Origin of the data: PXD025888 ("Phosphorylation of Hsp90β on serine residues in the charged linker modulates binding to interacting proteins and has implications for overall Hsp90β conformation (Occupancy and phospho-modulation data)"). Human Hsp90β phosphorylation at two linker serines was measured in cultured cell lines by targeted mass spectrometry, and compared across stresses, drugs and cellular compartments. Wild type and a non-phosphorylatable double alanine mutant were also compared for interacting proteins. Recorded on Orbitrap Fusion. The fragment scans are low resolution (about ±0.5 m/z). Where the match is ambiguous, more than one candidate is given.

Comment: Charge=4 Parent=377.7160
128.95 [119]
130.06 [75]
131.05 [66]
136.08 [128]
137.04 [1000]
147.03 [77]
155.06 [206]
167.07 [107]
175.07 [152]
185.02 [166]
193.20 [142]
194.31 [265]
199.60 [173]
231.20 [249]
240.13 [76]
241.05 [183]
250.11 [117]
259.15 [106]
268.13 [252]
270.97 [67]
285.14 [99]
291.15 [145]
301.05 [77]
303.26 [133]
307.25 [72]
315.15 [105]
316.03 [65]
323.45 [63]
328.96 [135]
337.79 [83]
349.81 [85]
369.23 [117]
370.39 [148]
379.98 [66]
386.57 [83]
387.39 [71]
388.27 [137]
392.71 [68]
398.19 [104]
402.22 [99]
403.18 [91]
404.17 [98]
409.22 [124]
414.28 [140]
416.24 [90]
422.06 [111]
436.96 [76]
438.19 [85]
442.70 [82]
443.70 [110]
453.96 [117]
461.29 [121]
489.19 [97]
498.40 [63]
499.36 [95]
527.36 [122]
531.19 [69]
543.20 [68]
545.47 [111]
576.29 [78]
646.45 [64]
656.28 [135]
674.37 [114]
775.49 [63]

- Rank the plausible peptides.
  {"R[Label:13C(6)15N(4)]K[Label:13C(6)15N(2)]LEEEEDGK[Label:13C(6)15N(2)]LK[Label:13C(6)15N(2)]": 0.99}

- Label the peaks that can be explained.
  137.04	y1-H2O
155.06	y1
250.11	y2-H2O
268.13	y2
285.14	b2-H2O
303.26	b2
337.79	b5 2+
388.27	a3
398.19	b3-H2O
402.22	b6 2+
404.17	y3
416.24	b3
461.29	y4
527.36	b4-H2O
545.47	b4
576.29	y5
656.28	b5-H2O
674.37	b5

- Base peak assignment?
  The m/z 137.04 peak is y1-H2O, meaning the last residue (K), charge 1+ after loss of water.

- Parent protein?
  DNA topoisomerase 1 (TOP1, P11387), residues 163 to 174.

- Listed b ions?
  b2, b3, b4, b5 and b6.